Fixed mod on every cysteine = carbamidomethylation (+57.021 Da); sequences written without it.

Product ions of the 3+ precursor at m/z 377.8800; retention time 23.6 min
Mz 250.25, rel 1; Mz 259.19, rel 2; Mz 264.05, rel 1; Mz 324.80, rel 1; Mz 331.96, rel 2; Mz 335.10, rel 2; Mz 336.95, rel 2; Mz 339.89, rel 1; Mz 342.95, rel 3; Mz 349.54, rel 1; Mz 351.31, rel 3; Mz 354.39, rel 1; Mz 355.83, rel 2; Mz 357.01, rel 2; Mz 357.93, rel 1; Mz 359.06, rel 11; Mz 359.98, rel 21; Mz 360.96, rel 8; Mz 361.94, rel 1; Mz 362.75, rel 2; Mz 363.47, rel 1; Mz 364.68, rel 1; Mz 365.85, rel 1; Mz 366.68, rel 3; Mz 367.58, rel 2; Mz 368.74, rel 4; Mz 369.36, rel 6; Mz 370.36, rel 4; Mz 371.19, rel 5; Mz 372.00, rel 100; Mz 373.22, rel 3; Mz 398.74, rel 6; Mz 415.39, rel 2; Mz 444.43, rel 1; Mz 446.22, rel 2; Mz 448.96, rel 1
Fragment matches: nothing assigned
Possible sequences:
  EEIKDEKIK (prob. 30%)
  anything else (prob. 70%)

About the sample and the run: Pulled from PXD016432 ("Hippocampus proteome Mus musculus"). Species of origin: Mus musculus. Proteolysis: trypsin. Instrument: Orbitrap Fusion ETD; fragmentation: CID. Expect fragment mass errors of up to 0.5 m/z.